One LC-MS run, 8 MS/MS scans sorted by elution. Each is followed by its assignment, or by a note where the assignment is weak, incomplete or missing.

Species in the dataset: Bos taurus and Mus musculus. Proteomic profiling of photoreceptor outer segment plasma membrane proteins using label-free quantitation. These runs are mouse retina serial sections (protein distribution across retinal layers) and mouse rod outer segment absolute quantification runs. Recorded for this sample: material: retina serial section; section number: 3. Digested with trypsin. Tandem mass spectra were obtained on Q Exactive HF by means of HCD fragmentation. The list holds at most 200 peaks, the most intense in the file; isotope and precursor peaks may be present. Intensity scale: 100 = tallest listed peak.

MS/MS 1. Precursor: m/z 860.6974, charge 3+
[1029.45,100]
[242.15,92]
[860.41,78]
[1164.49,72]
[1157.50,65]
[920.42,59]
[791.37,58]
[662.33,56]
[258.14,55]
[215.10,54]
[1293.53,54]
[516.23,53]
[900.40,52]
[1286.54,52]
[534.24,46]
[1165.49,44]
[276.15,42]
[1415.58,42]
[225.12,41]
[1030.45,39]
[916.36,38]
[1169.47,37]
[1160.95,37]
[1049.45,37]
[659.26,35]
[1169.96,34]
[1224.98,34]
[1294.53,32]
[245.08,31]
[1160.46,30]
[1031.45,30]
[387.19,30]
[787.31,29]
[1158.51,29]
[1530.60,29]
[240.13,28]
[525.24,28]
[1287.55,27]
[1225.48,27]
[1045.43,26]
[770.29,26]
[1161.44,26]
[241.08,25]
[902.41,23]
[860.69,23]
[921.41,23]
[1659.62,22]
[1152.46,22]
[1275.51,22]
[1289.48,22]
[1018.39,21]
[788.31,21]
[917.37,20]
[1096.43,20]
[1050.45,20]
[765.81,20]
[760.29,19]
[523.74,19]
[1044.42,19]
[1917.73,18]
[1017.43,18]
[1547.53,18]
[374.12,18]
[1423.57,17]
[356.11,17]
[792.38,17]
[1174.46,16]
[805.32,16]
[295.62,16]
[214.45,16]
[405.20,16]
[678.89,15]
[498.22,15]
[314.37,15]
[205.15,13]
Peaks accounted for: b8 (1029.45); b2 (242.15); y9 (1164.49); b9 (1157.50); y7 (920.42); y6 (791.37); y5 (662.33); y2-H2O (258.14); y10 (1293.53); y4-H2O (516.23); b7 (900.40); b10 (1286.54); y4 (534.24); y9 isotope (1165.49); y2 (276.15); b11 (1415.58); b2-NH3 (225.12); b8 isotope (1030.45); y18 2+ (1169.47); y8 (1049.45); y19-NH3 2+ (1224.98); y10 isotope (1294.53); int. ED (245.08); y18-H2O 2+ (1160.46); b8 2nd isotope (1031.45); y3-H2O (387.19); b9 isotope (1158.51); b12 (1530.60); y8 2+ (525.24); b10 isotope (1287.55); y19-NH3 2+ isotope (1225.48); y7-H2O (902.41); b18 2+ (1152.46); y10-H2O (1275.51); y17-NH3 2+ (1096.43); y8 isotope (1050.45); b12 2+ (765.81); b15 (1917.73); int. EDE (374.12); int. EDE-H2O (356.11); y6 isotope (792.38); y3 (405.20)
Call: IQEEREDEQEEDEEEKEEEK via the M+1 peak - high
Modifications: none | Chemical formula: C102H159N27O51 | Monoisotopic mass: 2578.0678 Da | Share of listed intensity explained: 67% | Organism: Mus musculus | Residues whose order the peaks leave open: I1-Q2, E3-D7, E19-K20

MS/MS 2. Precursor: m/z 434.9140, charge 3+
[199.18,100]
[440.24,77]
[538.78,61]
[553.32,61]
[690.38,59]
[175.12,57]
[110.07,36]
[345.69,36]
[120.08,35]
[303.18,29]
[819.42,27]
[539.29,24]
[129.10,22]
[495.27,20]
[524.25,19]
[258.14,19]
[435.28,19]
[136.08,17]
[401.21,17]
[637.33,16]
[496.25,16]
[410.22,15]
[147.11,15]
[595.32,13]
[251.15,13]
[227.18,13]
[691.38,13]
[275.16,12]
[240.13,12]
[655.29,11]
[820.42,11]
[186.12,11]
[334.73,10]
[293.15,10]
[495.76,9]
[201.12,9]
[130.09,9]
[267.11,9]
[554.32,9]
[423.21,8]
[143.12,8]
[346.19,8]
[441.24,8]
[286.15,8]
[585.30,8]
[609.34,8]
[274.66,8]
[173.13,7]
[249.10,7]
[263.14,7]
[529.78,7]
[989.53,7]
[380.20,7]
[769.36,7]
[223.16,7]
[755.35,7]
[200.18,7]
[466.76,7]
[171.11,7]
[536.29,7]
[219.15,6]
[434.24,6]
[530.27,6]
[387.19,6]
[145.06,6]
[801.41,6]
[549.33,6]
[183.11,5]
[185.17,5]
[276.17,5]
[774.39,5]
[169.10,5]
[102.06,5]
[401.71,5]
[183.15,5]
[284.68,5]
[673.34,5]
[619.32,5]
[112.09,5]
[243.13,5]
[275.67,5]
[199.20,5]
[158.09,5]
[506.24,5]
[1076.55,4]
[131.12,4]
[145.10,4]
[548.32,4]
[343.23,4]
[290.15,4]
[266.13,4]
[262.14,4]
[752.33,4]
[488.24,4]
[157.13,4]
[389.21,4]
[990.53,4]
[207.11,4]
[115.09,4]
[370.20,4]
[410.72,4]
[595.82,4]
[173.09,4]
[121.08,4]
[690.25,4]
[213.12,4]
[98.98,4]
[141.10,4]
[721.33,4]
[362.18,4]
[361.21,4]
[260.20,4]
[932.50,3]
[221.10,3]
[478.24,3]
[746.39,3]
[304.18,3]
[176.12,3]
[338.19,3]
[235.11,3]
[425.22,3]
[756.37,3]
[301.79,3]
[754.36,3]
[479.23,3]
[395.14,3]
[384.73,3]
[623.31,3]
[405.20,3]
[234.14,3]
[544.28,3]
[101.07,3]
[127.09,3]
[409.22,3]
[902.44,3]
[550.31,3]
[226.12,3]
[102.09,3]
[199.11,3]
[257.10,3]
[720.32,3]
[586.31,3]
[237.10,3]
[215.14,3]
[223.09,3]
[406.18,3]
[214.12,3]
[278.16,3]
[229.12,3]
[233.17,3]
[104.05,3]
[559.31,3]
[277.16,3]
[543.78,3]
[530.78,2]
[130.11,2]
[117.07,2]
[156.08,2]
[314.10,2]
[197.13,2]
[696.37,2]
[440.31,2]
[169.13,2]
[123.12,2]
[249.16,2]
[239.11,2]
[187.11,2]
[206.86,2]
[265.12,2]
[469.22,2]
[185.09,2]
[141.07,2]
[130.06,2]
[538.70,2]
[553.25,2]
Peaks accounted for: a2 (199.18); y3 (440.24); y9 2+ (538.78); y4 (553.32); y5 (690.38); y1 (175.12); H immonium (110.07); y5 2+ (345.69); y2 (303.18); y6 (819.42); y9 2+ isotope (539.29); y8 2+ (495.27); int. ISG (258.14); y6-H2O 2+ (401.21); y6 2+ (410.22); y10 2+ (595.32); int. HL (251.15); b2 (227.18); y5 isotope (691.38); int. ISG-H2O (240.13); y6 isotope (820.42); y8 2+ isotope (495.76); int. IS (201.12); int. EH (267.11); y4 isotope (554.32); y3-NH3 (423.21); int. GL-CO (143.12); y5 2+ isotope (346.19); y3 isotope (441.24); y2-NH3 (286.15); int. IS-CO (173.13); int. EH-H2O (249.10); y9-H2O 2+ (529.78); y8 (989.53); int. HL-CO (223.16); a2 isotope (200.18); y7 2+ (466.76); int. GL (171.11); y4-NH3 (536.29); y9-NH3 2+ (530.27); int. SGLE (387.19); int. SG (145.06); y6-H2O (801.41); int. IS-H2O (183.11); E immonium (102.06); y6-H2O 2+ isotope (401.71); R-NH3 immonium (112.09); int. LE (243.13); y1-NH3 (158.09); y9 (1076.55); int. HQ (266.13); y8 isotope (990.53); y6 2+ isotope (410.72); y10 2+ isotope (595.82); y7 (932.50); y1 isotope (176.12); Q immonium (101.07); int. LE-CO (215.14); y4 2+ (277.16); y9-NH3 2+ isotope (530.78); int. SG-CO (117.07); int. EH-CO (239.11)
Call: IISGLEHLHQR - high
Modifications: none | Chemical formula: C57H95N19O16 | Monoisotopic mass: 1301.7204 Da | Share of listed intensity explained: 62% | Organism: Mus musculus | Specificity: one end was not made by the enzyme | Residues whose order the peaks leave open: none

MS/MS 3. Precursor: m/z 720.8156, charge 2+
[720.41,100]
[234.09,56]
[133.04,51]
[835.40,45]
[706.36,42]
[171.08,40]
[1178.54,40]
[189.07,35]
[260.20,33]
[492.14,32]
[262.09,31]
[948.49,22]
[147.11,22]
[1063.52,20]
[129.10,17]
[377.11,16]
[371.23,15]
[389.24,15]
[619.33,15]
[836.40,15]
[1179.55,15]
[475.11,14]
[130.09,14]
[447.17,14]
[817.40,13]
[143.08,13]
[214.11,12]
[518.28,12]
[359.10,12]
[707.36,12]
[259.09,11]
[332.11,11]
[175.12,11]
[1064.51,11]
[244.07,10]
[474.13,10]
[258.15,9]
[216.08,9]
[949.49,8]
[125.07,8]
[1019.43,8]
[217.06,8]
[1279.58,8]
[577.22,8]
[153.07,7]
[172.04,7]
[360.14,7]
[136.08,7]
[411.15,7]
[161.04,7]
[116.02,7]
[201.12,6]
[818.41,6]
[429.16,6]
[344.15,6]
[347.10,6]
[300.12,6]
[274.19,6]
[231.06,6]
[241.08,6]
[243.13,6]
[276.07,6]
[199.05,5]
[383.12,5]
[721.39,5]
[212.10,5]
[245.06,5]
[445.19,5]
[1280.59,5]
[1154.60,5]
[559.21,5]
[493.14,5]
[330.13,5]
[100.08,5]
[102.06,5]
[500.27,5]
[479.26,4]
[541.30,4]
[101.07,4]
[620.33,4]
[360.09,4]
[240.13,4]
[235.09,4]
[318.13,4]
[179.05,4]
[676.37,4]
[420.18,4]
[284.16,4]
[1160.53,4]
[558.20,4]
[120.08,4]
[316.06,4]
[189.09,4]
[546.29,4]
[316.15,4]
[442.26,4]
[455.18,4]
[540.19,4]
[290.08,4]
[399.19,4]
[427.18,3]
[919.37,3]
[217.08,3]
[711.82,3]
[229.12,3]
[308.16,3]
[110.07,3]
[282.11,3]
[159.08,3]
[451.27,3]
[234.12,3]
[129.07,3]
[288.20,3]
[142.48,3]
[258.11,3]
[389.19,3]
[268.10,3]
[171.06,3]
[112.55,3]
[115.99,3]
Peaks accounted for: a2 (234.09); a1 (133.04); y7 (835.40); y6 (706.36); int. ST-H2O (171.08); y10 (1178.54); y2 (260.20); b4 (492.14); b2 (262.09); y8 (948.49); y1 (147.11); y9 (1063.52); y1-H2O (129.10); b3 (377.11); y3-H2O (371.23); y3 (389.24); y5 (619.33); y7 isotope (836.40); y10 isotope (1179.55); y1-NH3 (130.09); int. ESTE (447.17); y7-H2O (817.40); y4 (518.28); b3-H2O (359.10); y6 isotope (707.36); int. EE (259.09); int. TDD (332.11); b2-H2O (244.07); b4-H2O (474.13); y8 isotope (949.49); y11 (1279.58); int. TEE (360.14); int. DL-CO (201.12); int. DDL (344.15); int. EST-H2O (300.12); int. DD (231.06); int. EE-H2O (241.08); int. LE (243.13); int. TDDL (445.19); y11 isotope (1280.59); b4 isotope (493.14); E immonium (102.06); y4-H2O (500.27); y5 isotope (620.33); a2 isotope (235.09); int. EST (318.13); y10-H2O (1160.53); int. ST (189.09); int. DL (229.12)
Call: C[+57.0215]TDDLESTEELK via the M+1 peak - high
Modifications: carbamidomethylation on C1 | Chemical formula: C57H94N14O27S | Monoisotopic mass: 1438.6134 Da | Share of listed intensity explained: 61% | Organism: Mus musculus | Residues whose order the peaks leave open: none

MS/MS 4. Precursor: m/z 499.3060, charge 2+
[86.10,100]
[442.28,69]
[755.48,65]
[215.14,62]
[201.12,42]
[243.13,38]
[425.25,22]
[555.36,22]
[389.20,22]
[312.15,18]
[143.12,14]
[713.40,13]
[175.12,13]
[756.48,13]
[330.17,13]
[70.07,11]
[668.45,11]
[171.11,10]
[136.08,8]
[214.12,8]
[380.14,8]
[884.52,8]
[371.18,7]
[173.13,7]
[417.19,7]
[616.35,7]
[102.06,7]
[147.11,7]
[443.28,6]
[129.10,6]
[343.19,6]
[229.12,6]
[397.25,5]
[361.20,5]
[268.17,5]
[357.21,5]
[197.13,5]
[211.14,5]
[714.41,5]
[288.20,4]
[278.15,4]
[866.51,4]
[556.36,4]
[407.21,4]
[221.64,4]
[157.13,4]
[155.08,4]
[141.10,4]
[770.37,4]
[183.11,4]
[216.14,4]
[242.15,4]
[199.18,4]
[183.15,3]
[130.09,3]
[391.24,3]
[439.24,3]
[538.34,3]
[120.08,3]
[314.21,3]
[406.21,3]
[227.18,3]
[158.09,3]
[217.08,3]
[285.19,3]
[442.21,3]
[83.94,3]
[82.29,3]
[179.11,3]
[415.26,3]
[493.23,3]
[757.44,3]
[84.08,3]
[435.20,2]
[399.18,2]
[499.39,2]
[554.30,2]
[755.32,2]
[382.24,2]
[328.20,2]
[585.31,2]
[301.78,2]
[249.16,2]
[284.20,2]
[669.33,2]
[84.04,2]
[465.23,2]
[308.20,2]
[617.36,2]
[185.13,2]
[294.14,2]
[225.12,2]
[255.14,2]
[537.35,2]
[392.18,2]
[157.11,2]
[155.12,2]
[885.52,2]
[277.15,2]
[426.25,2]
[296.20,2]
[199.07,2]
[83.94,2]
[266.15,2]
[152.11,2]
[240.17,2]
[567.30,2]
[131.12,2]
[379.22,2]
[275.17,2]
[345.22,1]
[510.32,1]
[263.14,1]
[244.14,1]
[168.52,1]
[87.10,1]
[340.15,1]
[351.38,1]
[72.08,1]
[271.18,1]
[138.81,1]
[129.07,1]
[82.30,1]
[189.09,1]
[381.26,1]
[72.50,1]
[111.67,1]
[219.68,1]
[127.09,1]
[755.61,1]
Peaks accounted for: L/I immonium (86.10); y4 (442.28); y7 (755.48); a2 (215.14); int. SL (201.12); b2 (243.13); y4-NH3 (425.25); y5 (555.36); b3-H2O (312.15); int. GI-CO (143.12); y1 (175.12); y7 isotope (756.48); b3 (330.17); P immonium (70.07); y6 (668.45); int. GI (171.11); y8 (884.52); int. SL-CO (173.13); E immonium (102.06); y4 isotope (443.28); int. LPG (268.17); int. LP (211.14); y2 (288.20); y8-H2O (866.51); y4 2+ (221.64); int. PG (155.08); int. SL-H2O (183.11); a2 isotope (216.14); int. LL-CO (199.18); int. LP-CO (183.15); y5-NH3 (538.34); int. SLL (314.21); int. LL (227.18); y1-NH3 (158.09); int. ES (217.08); y3-NH3 (328.20); E-H2O immonium (84.04); b2-H2O (225.12); y1-H2O (157.11); y8 isotope (885.52); y4-NH3 isotope (426.25); int. SLL-H2O (296.20); int. ES-H2O (199.07); y3 (345.22); b2 isotope (244.14); L/I immonium isotope (87.10); y2-NH3 (271.18); int. ES-CO (189.09)
Call: LESLLPGIR - high
Modifications: none | Chemical formula: C45H80N12O13 | Monoisotopic mass: 996.5968 Da | Share of listed intensity explained: 70% | Specificity: one end was not made by the enzyme | Residues whose order the peaks leave open: none

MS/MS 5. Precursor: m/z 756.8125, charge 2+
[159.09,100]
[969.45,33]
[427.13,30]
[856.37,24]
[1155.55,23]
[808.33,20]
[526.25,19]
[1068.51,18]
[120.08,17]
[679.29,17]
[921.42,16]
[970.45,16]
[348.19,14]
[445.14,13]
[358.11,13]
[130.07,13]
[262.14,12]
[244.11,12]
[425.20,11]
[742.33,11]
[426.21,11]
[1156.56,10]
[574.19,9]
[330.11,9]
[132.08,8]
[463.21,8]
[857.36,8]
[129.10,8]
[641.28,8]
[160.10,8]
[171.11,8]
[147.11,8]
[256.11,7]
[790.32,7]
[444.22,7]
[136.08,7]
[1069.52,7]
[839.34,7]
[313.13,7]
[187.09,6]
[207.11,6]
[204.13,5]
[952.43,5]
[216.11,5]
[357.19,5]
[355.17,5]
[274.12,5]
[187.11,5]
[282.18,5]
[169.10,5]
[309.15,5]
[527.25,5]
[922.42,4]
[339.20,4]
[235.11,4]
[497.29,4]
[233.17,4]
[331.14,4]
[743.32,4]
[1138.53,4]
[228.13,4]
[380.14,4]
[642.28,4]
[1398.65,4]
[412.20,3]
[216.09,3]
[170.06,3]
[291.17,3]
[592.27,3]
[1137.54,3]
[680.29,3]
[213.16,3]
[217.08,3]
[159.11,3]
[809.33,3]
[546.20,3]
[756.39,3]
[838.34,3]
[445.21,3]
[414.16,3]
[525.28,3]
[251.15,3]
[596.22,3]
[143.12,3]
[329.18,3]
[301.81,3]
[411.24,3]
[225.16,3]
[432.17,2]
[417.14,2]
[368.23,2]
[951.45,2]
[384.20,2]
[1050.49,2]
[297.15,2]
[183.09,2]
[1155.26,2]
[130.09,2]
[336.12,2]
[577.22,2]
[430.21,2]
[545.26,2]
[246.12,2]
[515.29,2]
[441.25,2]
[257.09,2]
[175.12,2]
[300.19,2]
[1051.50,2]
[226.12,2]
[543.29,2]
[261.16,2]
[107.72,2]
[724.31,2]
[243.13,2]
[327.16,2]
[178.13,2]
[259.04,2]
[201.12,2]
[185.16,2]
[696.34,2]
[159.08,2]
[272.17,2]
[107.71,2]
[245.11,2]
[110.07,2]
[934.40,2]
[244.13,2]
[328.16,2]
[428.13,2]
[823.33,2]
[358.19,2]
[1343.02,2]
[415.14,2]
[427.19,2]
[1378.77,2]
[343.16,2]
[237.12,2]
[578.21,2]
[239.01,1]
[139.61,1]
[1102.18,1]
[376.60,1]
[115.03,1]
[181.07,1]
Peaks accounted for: b4-H2O (427.13); y8 (808.33); F immonium (120.08); y7 (679.29); y9 (921.42); y4 (348.19); b4 (445.14); b3 (358.11); b5-H2O (574.19); a3 (330.11); y5 (463.21); y1-H2O (129.10); y1 (147.11); y8-H2O (790.32); y2 (204.13); y2-NH3 (187.11); y9 isotope (922.42); y7-H2O 2+ (331.14); y3 (291.17); y7 isotope (680.29); y8 isotope (809.33); y5-H2O (445.21); y1-NH3 (130.09); b2 (259.04); b4-H2O isotope (428.13)
Call: C[+39.9949]DVSFLESEDGSGK - medium

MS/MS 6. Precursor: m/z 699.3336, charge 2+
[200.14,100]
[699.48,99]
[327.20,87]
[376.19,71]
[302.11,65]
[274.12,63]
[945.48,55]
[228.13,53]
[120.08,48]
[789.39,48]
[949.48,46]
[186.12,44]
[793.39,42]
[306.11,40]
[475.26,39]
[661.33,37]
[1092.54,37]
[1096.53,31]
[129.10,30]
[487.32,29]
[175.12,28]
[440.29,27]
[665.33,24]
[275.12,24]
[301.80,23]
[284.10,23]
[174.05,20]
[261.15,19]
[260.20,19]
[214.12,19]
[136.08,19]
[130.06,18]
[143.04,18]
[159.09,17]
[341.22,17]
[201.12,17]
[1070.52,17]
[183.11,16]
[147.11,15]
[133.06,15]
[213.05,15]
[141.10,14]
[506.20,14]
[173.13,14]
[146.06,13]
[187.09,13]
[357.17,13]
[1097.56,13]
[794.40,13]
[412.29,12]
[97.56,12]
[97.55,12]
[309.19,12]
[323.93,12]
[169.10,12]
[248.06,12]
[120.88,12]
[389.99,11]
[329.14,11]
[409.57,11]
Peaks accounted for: y3 (376.19); b2 (302.11); a2 (274.12); F immonium (120.08); y8 (949.48); y6 (793.39); y4 (475.26); y1 (175.12); y5 (665.33); b2-H2O (284.10); W immonium (159.09); b4 (506.20); y6 isotope (794.40)
Call: DWFGVQW[+3.9949]VSNR - medium / DW[+3.9949]FGVQWVSNR - very low
The site of the modification is ambiguous.
Organism: Mus musculus

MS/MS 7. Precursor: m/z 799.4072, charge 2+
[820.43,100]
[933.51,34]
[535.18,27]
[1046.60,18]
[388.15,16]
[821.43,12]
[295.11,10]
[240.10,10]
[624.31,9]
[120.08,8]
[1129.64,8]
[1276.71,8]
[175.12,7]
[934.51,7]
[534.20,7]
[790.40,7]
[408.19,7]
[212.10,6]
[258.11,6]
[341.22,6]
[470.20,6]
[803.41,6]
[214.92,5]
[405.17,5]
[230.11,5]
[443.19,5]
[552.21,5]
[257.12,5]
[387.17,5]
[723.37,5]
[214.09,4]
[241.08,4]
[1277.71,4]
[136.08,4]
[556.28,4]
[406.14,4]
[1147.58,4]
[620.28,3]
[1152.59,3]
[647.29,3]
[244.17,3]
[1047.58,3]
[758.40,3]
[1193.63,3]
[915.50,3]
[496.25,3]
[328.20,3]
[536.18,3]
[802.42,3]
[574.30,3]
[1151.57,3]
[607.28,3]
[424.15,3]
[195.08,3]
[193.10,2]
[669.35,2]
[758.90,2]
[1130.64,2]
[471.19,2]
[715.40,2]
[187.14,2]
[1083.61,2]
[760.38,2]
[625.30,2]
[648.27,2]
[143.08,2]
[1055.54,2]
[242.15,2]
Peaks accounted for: y8 (820.43); y9 (933.51); b4-NH3 (535.18); y10 (1046.60); b3-NH3 (388.15); y8 isotope (821.43); int. FM[+15.9949] (295.11); b2-H2O (240.10); y6 (624.31); F immonium (120.08); y12-CH4SO (1276.71); y1 (175.12); y9 isotope (934.51); b4-H2O (534.20); p-H2O 2+ (790.40); int. FM[+15.9949]I (408.19); b2 (258.11); y8-NH3 (803.41); b3 (405.17); a2 (230.11); b4 (552.21); b3-H2O (387.17); y7 (723.37); b2-NH3 (241.08); y12-CH4SO isotope (1277.71); int. EFM[+15.9949]-H2O (406.14); b5-H2O (647.29); y11 (1193.63); y9-H2O (915.50); y4 (496.25); b4-NH3 isotope (536.18); y8-H2O (802.42); y6-NH3 (607.28); int. EFM[+15.9949] (424.15); b5-NH3 (648.27)
Call: QEFM[+15.9949]ILPVGASSFR - high
Modifications: oxidation on M4 | Chemical formula: C72H112N18O21S | Monoisotopic mass: 1596.7970 Da | Share of listed intensity explained: 76% | Specificity: one end was not made by the enzyme | Residues whose order the peaks leave open: Q1-E2, G9-A10, S11-F13

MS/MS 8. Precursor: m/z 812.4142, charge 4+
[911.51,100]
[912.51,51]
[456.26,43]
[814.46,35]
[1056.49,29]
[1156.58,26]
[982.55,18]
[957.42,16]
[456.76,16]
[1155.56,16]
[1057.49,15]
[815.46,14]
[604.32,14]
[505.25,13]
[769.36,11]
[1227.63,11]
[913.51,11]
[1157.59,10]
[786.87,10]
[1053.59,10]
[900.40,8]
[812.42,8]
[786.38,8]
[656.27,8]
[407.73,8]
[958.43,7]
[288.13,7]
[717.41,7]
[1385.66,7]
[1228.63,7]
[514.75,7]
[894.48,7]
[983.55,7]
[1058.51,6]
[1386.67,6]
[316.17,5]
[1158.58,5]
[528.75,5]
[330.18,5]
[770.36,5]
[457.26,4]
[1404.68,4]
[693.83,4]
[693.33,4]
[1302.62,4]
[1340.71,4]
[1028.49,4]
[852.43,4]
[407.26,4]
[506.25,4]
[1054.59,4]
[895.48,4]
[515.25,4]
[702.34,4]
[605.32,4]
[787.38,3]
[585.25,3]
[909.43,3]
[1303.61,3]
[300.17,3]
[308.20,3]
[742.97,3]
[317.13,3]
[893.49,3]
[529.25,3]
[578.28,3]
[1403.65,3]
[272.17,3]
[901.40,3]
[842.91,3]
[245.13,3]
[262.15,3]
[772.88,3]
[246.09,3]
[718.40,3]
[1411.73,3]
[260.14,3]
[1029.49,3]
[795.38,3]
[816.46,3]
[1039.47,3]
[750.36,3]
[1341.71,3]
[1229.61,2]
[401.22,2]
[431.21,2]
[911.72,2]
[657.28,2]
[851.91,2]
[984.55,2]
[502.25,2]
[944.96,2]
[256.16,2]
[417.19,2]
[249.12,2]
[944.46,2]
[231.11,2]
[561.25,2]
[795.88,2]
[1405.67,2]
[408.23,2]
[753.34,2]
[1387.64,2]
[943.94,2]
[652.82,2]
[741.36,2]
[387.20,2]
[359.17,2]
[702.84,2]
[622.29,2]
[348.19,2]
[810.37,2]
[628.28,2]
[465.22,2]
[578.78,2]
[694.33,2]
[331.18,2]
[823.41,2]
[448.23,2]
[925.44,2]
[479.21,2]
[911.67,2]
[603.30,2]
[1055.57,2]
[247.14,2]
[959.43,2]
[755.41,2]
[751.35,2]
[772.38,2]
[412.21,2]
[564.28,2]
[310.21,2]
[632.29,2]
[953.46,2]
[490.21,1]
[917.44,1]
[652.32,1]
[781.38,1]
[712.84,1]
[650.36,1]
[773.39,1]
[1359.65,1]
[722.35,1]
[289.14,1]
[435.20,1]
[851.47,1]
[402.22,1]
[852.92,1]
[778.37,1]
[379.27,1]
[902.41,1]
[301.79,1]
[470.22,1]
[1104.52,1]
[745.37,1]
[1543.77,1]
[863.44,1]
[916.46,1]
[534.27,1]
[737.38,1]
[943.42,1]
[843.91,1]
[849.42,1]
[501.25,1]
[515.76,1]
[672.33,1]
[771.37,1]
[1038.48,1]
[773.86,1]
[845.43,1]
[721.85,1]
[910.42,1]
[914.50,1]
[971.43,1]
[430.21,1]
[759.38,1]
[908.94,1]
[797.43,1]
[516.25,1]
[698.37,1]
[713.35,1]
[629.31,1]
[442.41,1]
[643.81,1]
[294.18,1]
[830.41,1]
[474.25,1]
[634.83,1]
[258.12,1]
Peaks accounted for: none made
Call: no peptide assigned